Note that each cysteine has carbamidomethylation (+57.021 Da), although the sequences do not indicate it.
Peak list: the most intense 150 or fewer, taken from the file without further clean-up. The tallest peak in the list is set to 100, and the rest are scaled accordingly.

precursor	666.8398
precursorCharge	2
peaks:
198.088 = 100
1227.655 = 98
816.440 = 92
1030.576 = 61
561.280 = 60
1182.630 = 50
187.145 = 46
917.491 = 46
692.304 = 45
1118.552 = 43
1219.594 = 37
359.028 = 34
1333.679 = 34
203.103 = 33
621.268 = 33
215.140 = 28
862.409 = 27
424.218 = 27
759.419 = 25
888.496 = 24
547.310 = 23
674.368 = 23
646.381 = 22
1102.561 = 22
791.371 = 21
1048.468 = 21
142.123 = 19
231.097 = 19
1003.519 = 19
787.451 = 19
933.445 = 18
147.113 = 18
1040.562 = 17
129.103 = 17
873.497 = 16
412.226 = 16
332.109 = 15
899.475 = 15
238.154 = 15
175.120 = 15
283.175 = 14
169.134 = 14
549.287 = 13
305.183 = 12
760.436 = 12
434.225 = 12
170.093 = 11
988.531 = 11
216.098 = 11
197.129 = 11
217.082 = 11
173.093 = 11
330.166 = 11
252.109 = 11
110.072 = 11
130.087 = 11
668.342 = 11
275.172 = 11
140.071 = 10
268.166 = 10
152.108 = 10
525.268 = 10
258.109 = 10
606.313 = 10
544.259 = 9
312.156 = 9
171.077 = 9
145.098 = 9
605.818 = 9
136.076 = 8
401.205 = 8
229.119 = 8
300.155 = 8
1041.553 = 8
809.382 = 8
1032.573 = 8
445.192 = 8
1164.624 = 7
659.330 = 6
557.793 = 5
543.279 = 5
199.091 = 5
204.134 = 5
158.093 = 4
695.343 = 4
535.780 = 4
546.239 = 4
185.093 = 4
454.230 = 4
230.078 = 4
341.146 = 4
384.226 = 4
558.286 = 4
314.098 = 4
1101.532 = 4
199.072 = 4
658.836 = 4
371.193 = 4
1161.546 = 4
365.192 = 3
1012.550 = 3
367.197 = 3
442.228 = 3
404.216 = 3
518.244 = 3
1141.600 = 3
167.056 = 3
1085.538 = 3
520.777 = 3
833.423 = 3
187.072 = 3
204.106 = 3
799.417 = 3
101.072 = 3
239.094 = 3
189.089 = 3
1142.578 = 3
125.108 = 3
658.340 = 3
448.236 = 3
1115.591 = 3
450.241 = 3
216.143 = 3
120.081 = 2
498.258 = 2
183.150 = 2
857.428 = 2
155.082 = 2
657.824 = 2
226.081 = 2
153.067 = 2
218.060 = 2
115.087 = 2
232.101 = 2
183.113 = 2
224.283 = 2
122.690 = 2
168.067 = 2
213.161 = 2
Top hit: LTDDTLIHNYK - highly likely
Error: -5.3 ppm
Matched intensity: 26%
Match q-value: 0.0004
Residues the ladder does not order: N9-Y10
Annotated peaks:
immonium H	110.072
y1-H2O+	129.103
y1-NH3+	130.087
immonium Y	136.076
y1+	147.113
a2+	187.145
b2-H2O+	197.129
b2+	215.140
b2+ isotope	216.143
b3-H2O+	312.156
internal TDD-H2O	314.098
b3+	330.166
internal TDD	332.109
internal IHN	365.192
y3+	424.218
b4+	445.192
a5+	518.244
y4-NH3+	544.259
b5+	546.239
y4+	561.280
precursor-NH3++	658.340
b6+	659.330
y5+	674.368
y6+	787.451
y7+	888.496
y8+	1003.519
y9-NH3+	1101.532
y9+	1118.552
y10+	1219.594

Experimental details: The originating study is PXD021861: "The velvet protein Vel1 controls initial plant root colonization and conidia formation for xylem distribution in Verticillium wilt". Biological source: Verticillium dahliae JR2. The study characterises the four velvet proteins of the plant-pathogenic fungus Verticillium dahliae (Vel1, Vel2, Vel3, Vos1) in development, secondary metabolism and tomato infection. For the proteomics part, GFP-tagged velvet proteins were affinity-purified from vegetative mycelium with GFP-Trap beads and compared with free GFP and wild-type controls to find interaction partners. Experimental condition: strain: JR2; material: mycelium; medium: potato dextrose medium; time: 72 h growth; extract: GFP-Trap affinity pull-down. Protease used: trypsin. What were the spectra measured on? Q Exactive HF. Where isotope peaks gave a fragment's charge, it was converted to its singly charged m/z.